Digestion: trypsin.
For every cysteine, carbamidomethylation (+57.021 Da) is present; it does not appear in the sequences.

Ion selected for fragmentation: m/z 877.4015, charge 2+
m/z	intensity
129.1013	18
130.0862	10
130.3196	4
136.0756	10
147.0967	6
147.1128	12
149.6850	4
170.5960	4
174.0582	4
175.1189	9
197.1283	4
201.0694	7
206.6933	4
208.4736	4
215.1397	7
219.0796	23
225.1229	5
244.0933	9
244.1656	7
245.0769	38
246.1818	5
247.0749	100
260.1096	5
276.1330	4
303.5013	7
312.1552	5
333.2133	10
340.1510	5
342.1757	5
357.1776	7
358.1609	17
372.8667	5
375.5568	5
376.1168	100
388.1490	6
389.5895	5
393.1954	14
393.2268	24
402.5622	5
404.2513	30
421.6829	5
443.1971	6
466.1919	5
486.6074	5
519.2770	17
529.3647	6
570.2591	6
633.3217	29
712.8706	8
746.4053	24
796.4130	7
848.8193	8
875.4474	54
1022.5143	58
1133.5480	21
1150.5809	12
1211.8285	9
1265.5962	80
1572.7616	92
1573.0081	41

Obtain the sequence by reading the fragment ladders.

The 2+ precursor at m/z 877.4015 corresponds to a neutral mass of 1752.788 Da.

Starting from water plus a proton (19.018), the y series reads from the C-terminus:
y1 147.1128: +128.0950 = K
y2 246.1818: +99.0690 = V
y3 333.2133: +87.0315 = S
y4 404.2513: +71.0380 = A
y5 519.2770: +115.0257 = D
y6 633.3217: +114.0447 = N
y7 746.4053: +113.0836 = L/I
y8 875.4474: +129.0421 = E
y9 1022.5143: +147.0669 = F
y10 1150.5809: +128.0666 = Q
y11 1265.5962: +115.0153 = D
End of the y ladder to MH+: 488.20 = an unread stretch

In the b series, reading runs from the N-terminus and begins at a proton (1.007):
b2 247.0749: +246.0676 = possibly D + M
b3 376.1168: +129.0419 = E

Between the cleavages of b 376.1168 and y 1265.5962, by the precursor mass: 113.09 = L/I

The steps fix [246.0676 Da]ELDQFELNDASVK, where a mass stands for residues that they leave open. Read L as L or I.

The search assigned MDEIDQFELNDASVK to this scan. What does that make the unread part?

246.0676 = MD (calculated 246.067)
The whole peptide comes to 1752.788 Da, against 1752.788 measured.

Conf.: confident
Explained peaks: y1+ (147.1128) | y2+ (246.1818) | y3+ (333.2133) | y4+ (404.2513) | y5+ (519.2770) | y6+ (633.3217) | y7+ (746.4053) | y8+ (875.4474) | y9+ (1022.5143) | y10+ (1150.5809) | y11+ (1265.5962) | b2+ (247.0749) | b3+ (376.1168) | y1-H2O+ (129.1013) | y1-NH3+ (130.0862) | y10-NH3+ (1133.5480) | a2+ (219.0796) | int. DQ (244.0933) | int. DE (245.0769) | int. QF (276.1330) | int. DEI-H2O (340.1510) | int. IDQ (357.1776) | int. DEI (358.1609) | int. NDAS (388.1490)